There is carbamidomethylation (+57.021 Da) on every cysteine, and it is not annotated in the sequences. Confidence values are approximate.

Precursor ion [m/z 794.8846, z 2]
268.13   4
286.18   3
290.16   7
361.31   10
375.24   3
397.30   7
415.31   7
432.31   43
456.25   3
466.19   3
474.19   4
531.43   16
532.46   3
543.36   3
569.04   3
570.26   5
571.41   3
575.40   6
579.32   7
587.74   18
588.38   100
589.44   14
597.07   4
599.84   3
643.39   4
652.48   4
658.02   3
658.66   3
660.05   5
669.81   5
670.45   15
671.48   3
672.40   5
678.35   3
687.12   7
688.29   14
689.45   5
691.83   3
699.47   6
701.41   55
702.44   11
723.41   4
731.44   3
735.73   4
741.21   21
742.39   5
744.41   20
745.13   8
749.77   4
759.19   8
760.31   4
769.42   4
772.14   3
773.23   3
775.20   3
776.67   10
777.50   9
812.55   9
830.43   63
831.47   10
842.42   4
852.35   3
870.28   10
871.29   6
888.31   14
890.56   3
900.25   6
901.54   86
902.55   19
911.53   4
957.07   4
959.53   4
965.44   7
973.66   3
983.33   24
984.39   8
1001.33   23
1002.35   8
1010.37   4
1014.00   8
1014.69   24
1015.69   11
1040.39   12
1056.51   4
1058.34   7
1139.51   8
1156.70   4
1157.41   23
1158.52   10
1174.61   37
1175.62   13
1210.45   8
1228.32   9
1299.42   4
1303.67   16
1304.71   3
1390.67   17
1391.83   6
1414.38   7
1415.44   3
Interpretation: TPSECLAELGVAADR
Estimated confidence: 0.99
Modifications: only the fixed ones
Chemical formula: C65H109N19O25S
Calculated monoisotopic mass: 1587.7563 Da
Precursor mass error: -1.0 ppm
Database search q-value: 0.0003
Fragment ions:
- 290.16: y2 +DR
- 361.31: y3 +A
- 432.31: y4 +A
- 531.43: y5 +V
- 588.38: y6 +G
- 701.41: y7 +L
- 830.43: y8 +E
- 901.54: y9 +A
- 1014.69: y10 +L
- 1174.61: y11 +C
- 587.74: y11(2+)
- 1303.67: y12 +E
- 1390.67: y13 +S
- 744.41: y14(2+) +P
- 286.18: b3 +TPS
- 688.29: b6 +ECL
- 888.31: b8 +AE
- 1156.70: y11-18
- 268.13: b3-18
- 397.30: b4-18
- 670.45: b6-18
- 1139.51: b11-18
- 532.46: y5+i
- 589.44: y6+i
- 671.48: b6-18+i
- 689.45: b6+i
- 702.44: y7+i
- 831.47: y8+i
- 902.55: y9+i
- 1015.69: y10+i
- 1175.62: y11+i
- 1304.71: y12+i
- 1391.83: y13+i

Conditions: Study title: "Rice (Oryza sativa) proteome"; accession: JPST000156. Sample organism: Oryza sativa. The sample: material: undifferentiated cultured cells; extract: tryptic digest. Proteolysis was carried out with trypsin. The instrument in this experiment was LTQ Orbitrap. Fragment m/z values are accurate only to about 0.5.